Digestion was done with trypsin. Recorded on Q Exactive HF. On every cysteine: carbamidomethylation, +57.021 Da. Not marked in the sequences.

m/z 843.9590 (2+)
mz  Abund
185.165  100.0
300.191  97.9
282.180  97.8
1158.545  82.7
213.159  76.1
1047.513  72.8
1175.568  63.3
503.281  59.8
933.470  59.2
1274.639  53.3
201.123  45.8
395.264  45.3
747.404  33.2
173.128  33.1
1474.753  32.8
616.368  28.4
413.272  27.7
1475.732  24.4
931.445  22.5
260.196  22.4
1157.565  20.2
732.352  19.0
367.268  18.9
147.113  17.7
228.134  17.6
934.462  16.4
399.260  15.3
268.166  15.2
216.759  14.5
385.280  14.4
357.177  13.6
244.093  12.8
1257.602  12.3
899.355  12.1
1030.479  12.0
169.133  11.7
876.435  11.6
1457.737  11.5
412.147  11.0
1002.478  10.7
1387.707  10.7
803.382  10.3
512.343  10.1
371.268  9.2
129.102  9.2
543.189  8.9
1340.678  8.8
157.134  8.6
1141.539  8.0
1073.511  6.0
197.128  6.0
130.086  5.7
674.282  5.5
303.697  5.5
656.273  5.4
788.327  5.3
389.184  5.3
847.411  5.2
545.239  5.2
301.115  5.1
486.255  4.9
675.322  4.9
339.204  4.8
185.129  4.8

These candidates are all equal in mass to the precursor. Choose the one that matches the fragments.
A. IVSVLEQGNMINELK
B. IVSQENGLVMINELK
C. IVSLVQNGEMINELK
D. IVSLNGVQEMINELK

C; IVSLVQNGEMINELK. For the b and y ions, the match counts are 12 for A, 9 for B, 14 for C and 12 for D.

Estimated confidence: firm, 99%
Peaks accounted for:
y(1)-H2O	129.102
y(1)-NH3	130.086
y(1)	147.113
SL-CO internal	173.128
a(2)	185.165
SL internal	201.123
b(2)	213.159
VQ internal	228.134
NE internal	244.093
y(2)	260.196
b(3)-H2O	282.180
b(3)	300.191
NGE internal	301.115
INE internal	357.177
a(4)	385.280
b(4)-H2O	395.264
VSLV internal	399.260
b(4)	413.272
y(4)-NH3	486.255
y(4)	503.281
b(5)	512.343
y(5)	616.368
y(6)	747.404
y(8)	933.470
y(9)-NH3	1030.479
y(9)	1047.513
y(10)-H2O	1157.565
y(10)-NH3	1158.545
y(10)	1175.568
y(11)-NH3	1257.602
y(11)	1274.639
y(13)-NH3	1457.737
y(13)	1474.753
Likely co-fragmented peptide: AIEEEFGVTAAAPVAAAGAAGGEEAAAK/3 at m/z 843.75, with b(2) 185.129, y(8) 732.352, y(9) 803.382, y(11) 931.445, y(12) 1002.478, y(16) 1340.678